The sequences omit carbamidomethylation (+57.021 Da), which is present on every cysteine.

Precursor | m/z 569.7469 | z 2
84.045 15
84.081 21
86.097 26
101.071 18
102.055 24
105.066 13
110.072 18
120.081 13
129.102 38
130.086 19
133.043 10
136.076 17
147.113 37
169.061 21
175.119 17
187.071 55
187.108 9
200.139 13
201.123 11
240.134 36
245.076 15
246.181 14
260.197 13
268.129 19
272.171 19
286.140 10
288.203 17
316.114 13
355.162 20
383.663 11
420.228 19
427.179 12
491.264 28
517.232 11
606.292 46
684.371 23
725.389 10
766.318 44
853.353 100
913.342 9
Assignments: {"147.11": "y1 +K", "260.20": "y2 +L", "420.23": "y3 +C", "491.26": "y4 +A", "606.29": "y5 +D", "766.32": "y6 +C", "383.66": "y6++", "853.35": "y7 +S", "427.18": "y7++", "187.07": "b2 +EG", "286.14": "b3 +V", "129.10": "y1-H2O", "130.09": "y1-NH3", "169.06": "b2-H2O", "268.13": "b3-H2O", "355.16": "b4-H2O", "102.06": "a1", "187.11": "int(VS)", "84.05": "imm. E-H2O", "84.08": "imm. K-NH3", "86.10": "imm. L/I", "133.04": "imm. C(cam)"}
Suggested sequence: EGVSCDACLK (almost certain)
Molecular formula: C44H75N13O18S2
Monoisotopic mass: 1137.4794 Da
Backbone bonds with an ion: 8 of 9
Taxon: Homo sapiens
Neutral mass: 1137.479 Da
Order not shown by the fragments: E1-G2

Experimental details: Source organism: Homo sapiens. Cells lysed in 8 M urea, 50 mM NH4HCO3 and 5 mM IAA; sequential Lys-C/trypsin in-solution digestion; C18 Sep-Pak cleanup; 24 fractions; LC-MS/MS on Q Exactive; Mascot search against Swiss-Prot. Experimental condition: run type: fraction series; strain: Hep3B; material: cells; health: hepatocellular carcinoma; method: Q Exactive, data-dependent LC-MS/MS; fraction: fraction 16. Fragmentation by HCD.